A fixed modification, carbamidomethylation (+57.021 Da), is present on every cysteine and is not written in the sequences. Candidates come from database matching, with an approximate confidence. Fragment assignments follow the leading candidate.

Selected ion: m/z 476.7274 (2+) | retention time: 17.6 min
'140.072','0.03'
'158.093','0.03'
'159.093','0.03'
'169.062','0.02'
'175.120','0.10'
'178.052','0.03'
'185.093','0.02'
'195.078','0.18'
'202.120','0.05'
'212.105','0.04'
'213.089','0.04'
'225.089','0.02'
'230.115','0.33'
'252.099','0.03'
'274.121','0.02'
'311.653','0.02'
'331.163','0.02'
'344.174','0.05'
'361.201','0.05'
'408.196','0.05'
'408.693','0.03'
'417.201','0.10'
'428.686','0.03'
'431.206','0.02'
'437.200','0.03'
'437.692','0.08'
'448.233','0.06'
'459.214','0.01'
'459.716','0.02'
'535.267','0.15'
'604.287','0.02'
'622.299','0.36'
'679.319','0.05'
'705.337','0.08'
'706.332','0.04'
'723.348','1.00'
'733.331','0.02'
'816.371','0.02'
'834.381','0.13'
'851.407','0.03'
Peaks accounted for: {"723.348": "y(6)", "622.299": "y(5)", "230.115": "b(2)", "535.267": "y(4)", "834.381": "y(7)-NH3", "417.201": "y(7)-H2O^2", "175.120": "y(1)", "705.337": "y(6)-H2O", "448.233": "y(3)", "361.201": "y(2)", "344.174": "y(2)-NH3", "202.120": "a(2)", "213.089": "b(2)-NH3", "212.105": "b(2)-H2O", "159.093": "W immonium", "851.407": "y(7)", "158.093": "y(1)-NH3", "604.287": "y(5)-H2O", "331.163": "b(3)", "431.206": "y(3)-NH3", "311.653": "y(5)^2", "274.121": "internal SW"}
Ranking:
- TQTSSSWR [99%]
Precursor mass error: -0.8 ppm; Explained intensity: 80%; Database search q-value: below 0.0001; Protein's organism: Trichoplusia ni; Measured neutral mass: 951.440 Da; Order not shown by the fragments: none

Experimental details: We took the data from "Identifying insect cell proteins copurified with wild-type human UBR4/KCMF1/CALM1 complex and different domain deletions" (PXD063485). Material from Trichoplusia ni was analysed. Sample details: strain: High Five cells; material: purified recombinant human UBR4/KCMF1/CALM1 complex with copurified insect proteins; extract: HisTrap affinity and size-exclusion purification. Proteins were subjected to digestion with trypsin. Instrument used: Orbitrap Exploris 480. Fragmentation used: HCD.